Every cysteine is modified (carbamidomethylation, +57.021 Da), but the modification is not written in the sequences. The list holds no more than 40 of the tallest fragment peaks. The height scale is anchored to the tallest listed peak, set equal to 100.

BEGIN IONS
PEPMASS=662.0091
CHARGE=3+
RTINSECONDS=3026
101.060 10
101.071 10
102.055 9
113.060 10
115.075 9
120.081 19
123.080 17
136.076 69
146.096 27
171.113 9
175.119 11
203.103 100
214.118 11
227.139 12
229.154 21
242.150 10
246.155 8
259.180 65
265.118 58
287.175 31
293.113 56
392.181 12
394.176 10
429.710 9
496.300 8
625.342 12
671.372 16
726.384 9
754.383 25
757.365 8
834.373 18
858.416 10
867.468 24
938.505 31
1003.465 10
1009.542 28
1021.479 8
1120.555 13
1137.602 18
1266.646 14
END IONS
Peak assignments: y1 +R (175.119), y2 +A (246.155), y4 +LH (496.300), y5 +E (625.342), y6 +E (754.383), y7 +L (867.468), y8 +A (938.505), y9 +A (1009.542), y10 +Q (1137.602), y11 +E (1266.646), b2 +YE (293.113), b3 +V (392.181), a2 (265.118), int. VA (171.113), int. AAA (214.118), int. VAA (242.150), imm Q (101.071), imm E (102.055), imm Y (136.076)
Potential peptides:
1. YEVAAALEQAALEELHAR (confidence 0.99)
Formula: C87H138N24O29
Precursor mass error: -0.3 ppm
Share of listed intensity explained: 50%
Bond coverage: 12 of 17
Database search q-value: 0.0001
Precursor neutral mass: 1983.005 Da
Stretches of unproven order: Y1-E2, A4-L7, L15-H16

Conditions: The sample was digested using trypsin. Instrument: Orbitrap Exploris 480, HCD.